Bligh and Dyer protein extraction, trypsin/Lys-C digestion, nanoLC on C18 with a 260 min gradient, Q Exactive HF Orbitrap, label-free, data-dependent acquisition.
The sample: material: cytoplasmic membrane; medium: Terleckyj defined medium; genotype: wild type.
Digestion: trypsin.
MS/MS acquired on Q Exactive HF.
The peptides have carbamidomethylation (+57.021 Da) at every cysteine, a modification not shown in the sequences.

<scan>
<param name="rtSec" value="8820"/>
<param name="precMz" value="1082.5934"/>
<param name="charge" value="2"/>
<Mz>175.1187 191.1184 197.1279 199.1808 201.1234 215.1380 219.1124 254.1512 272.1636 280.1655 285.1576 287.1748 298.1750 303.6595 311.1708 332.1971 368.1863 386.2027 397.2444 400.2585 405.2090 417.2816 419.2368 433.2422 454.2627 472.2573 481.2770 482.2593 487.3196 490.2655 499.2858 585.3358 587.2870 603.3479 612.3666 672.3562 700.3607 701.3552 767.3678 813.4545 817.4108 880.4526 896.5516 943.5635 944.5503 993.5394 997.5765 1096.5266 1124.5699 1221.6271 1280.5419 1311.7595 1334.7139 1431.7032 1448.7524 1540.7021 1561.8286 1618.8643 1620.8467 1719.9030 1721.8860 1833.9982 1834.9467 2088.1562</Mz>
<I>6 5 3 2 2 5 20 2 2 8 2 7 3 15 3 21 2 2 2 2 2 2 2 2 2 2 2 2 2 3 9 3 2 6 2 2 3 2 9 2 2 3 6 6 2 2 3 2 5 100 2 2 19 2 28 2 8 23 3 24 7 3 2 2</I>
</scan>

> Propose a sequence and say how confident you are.
FAIITGLNLPMLIQAYTER
How sure: 0.99

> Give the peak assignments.
ion	m/z
y1	175.1187
y3	405.2090
y6	767.3678
y7	880.4526
y8	993.5394
y9	1124.5699
y10	1221.6271
y11	1334.7139
y12	1448.7524
y13	1561.8286
y14	1618.8643
y15	1719.9030
b2	219.1124
b3	332.1971
b6	603.3479
b9	943.5635
b6-H2O	585.3358
b8-NH3	813.4545
a2	191.1184
IT-H2O internal	197.1279
IT internal	215.1380
GLN internal	285.1576
TGLN internal	386.2027

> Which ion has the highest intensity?
The ion observed at m/z 1221.6271 is y10. It represents the last 10 residues (PMLIQAYTER), charge 1+.